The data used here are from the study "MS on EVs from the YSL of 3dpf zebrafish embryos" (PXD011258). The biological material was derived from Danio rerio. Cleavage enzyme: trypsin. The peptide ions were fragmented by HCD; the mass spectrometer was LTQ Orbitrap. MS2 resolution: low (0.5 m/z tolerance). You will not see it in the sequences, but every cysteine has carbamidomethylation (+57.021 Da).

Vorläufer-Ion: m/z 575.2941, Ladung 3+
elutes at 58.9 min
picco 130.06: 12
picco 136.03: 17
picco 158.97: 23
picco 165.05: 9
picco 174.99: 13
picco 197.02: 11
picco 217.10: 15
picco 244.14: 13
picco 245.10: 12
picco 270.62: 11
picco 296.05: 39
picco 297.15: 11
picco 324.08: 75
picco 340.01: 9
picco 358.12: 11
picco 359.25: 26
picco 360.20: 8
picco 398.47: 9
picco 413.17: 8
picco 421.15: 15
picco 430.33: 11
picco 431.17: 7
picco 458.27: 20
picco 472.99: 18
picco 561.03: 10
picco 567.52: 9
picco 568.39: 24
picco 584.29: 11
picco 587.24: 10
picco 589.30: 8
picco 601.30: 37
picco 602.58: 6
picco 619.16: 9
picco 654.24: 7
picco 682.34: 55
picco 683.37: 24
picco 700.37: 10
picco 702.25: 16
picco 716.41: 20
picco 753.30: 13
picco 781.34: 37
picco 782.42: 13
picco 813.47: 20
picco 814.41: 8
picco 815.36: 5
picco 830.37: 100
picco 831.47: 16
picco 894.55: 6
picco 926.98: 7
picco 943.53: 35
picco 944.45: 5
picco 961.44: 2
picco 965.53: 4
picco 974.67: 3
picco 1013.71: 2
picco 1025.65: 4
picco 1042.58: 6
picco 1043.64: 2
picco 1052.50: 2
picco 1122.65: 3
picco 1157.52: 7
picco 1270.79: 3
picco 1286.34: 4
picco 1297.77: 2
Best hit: HWPFNVINDNSRPK (0.99)
Calculated monoisotopic mass: 1722.8590 Da
Mass error: +0.8 ppm
Cleavages seen: 9 of 13
Source protein: Heat shock cognate 71 kDa protein (hspa8, Q90473)
Residues: 89-102
Measured neutral mass: 1722.860 Da
Marked peaks: 244.14 is y2+ | 601.30 is y5+ | 716.41 is y6+ | 830.37 is y7+ | 943.53 is y8+ | 1042.58 is y9+ | 324.08 is b2+ | 421.15 is b3+ | 682.34 is b5+ | 781.34 is b6+ | 894.55 is b7+ | 619.16 is b10++ | 130.06 is y1-NH3+ | 584.29 is y5-NH3+ | 296.05 is a2+ | 158.97 is immonium W | 683.37 is b5+ 13C | 782.42 is b6+ 13C | 831.47 is y7+ 13C | 944.45 is y8+ 13C | 1043.64 is y9+ 13C